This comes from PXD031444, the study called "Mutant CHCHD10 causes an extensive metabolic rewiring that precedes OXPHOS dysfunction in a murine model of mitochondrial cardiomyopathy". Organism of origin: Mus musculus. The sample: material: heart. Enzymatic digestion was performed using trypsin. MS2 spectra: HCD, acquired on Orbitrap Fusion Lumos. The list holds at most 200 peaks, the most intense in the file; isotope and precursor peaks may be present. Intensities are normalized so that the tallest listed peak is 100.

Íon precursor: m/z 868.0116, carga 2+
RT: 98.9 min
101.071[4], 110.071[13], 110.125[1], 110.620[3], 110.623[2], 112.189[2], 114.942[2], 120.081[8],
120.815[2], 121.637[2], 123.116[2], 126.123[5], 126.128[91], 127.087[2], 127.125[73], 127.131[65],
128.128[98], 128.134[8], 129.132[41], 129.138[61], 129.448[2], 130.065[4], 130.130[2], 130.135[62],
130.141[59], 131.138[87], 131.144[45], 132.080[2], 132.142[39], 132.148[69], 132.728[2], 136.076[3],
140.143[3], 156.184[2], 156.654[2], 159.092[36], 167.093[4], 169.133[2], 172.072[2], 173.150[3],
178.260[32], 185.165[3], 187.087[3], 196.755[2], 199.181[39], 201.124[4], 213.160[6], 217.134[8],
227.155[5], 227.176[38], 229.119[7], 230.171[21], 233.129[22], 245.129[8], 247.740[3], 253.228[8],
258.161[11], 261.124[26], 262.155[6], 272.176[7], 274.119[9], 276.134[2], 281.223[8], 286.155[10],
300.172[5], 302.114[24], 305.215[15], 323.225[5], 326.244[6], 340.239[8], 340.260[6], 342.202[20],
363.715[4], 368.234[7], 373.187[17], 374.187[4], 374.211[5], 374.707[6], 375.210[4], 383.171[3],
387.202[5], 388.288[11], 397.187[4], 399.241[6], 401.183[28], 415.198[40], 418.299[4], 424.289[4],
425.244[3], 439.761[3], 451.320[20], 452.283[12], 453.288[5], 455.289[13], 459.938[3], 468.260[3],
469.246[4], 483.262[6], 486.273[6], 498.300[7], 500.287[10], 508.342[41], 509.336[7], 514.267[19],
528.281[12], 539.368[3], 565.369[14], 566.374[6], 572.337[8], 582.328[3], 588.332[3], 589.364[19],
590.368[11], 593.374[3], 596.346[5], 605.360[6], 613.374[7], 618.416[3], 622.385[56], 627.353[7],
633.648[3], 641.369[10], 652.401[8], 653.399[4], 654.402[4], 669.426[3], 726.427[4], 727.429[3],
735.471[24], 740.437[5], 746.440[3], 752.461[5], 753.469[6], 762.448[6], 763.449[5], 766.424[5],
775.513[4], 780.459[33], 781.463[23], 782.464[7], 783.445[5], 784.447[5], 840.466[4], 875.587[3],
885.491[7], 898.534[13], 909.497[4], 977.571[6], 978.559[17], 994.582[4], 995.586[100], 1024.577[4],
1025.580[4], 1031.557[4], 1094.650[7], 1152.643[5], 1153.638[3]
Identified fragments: 451.320 y1; 508.342 y2; 622.385 y3; 735.471 y4; 898.534 y5; 995.586 y6; 498.300 y6^2+; 1094.650 y7; 227.176 b2; 340.260 b3; 455.289 b4; 641.369 b5; 740.437 b6; 605.360 y3-NH3; 978.559 y6-NH3; 199.181 a2; 613.374 a5; 342.202 internal ILD; 374.211 internal PYI; 401.183 internal DWV; 415.198 internal LDW; 514.267 internal LDWV; 528.281 internal ILDW; 136.076 Y immonium; 159.092 W immonium; 305.215 tag ion; 126.123 reporter ion; 126.128 reporter ion; 127.125 reporter ion; 127.131 reporter ion; 128.128 reporter ion; 128.134 reporter ion; 129.132 reporter ion; 129.138 reporter ion; 130.130 reporter ion; 130.135 reporter ion; 130.141 reporter ion; 131.138 reporter ion; 131.144 reporter ion; 132.142 reporter ion; 132.148 reporter ion
Best hit: LILDWVPYINGK[+304.2071], secure
Matched intensity: 65% | Bond coverage: 10 of 11 | Organism: Mus musculus | Order not fixed by the main ion series: none